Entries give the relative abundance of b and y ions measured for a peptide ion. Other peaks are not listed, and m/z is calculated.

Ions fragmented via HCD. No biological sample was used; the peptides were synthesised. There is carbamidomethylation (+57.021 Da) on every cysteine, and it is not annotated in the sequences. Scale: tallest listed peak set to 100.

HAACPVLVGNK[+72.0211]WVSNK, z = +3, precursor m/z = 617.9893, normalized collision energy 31
131.081 11 = y2++
147.113 100 = y1+
209.103 23 = b2+
261.156 25 = y2+
280.140 8 = b3+
348.188 77 = y3+
417.229 16 = y6++
447.256 38 = y4+
453.237 17 = b9++
502.762 5 = y8++
552.296 10 = y9++
608.838 8 = y10++
633.336 31 = y5+
833.452 7 = y6+
905.466 2 = b9+
947.495 13 = y7+
1004.516 35 = y8+
1103.584 46 = y9+
1216.668 4 = y10+
1405.704 2 = b12+

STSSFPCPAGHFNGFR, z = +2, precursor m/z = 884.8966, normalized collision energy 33
175.119 7 = y1+
189.087 14 = b2+
276.119 2 = b3+
363.151 3 = b4+
379.209 3 = y3+
453.222 2 = y8++
493.252 4 = y4+
501.749 14 = y9++
581.764 5 = y10++
630.291 12 = y11++
640.320 6 = y5+
703.825 5 = y12++
777.379 6 = y6+
834.401 11 = y7+
905.438 5 = y8+
1002.490 68 = y9+
1129.473 1 = b11+
1162.521 15 = y10+
1259.574 100 = y11+
1406.642 6 = y12+
1493.674 2 = y13+
1580.706 2 = y14+

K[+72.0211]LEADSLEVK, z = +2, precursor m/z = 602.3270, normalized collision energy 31
147.113 43 = y1+
246.181 25 = y2+
314.207 39 = b2+
375.224 27 = y3+
443.250 37 = b3+
479.740 8 = b8++
488.308 9 = y4+
514.287 1 = b4+
529.274 1 = b9++
575.340 27 = y5+
629.314 4 = b5+
690.367 12 = y6+
716.346 5 = b6+
761.404 49 = y7+
829.430 1 = b7+
890.447 100 = y8+
958.473 19 = b8+
1003.531 28 = y9+
1057.541 3 = b9+

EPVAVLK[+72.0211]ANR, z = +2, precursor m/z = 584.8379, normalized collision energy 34
175.119 15 = y1+
227.103 3 = b2+
289.162 6 = y2+
326.171 4 = b3+
337.203 3 = y5++
360.199 23 = y3+
386.737 1 = y6++
397.208 4 = b4+
560.315 41 = y4+
673.399 100 = y5+
772.468 50 = y6+
843.505 56 = y7+
942.573 23 = y8+

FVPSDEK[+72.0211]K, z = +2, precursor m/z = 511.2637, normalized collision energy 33
147.113 9 = y1+
247.144 13 = b2+
347.229 24 = y2+
388.195 100 = y6++
476.271 9 = y3+
591.298 18 = y4+
675.298 1 = b6+
678.330 50 = y5+
775.383 98 = y6+
874.452 1 = y7+

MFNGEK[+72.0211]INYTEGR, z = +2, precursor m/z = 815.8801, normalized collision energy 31
175.119 87 = y1+
232.140 22 = y2+
279.116 18 = b2+
361.183 13 = y3+
370.172 1 = y6++
462.231 36 = y4+
526.772 1 = y8++
579.223 1 = b5+
585.268 3 = b9++
591.293 4 = y9++
625.294 29 = y5+
739.337 100 = y6+
750.360 1 = y12++
852.421 55 = y7+
1006.466 1 = b8+
1052.537 31 = y8+
1181.580 14 = y9+
1238.601 19 = y10+
1499.713 1 = y12+

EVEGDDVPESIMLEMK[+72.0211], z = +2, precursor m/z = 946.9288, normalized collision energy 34
229.118 16 = b2+
358.161 9 = b3+
415.182 26 = b4+
530.209 23 = b5+
723.342 100 = y5+
744.305 6 = b7+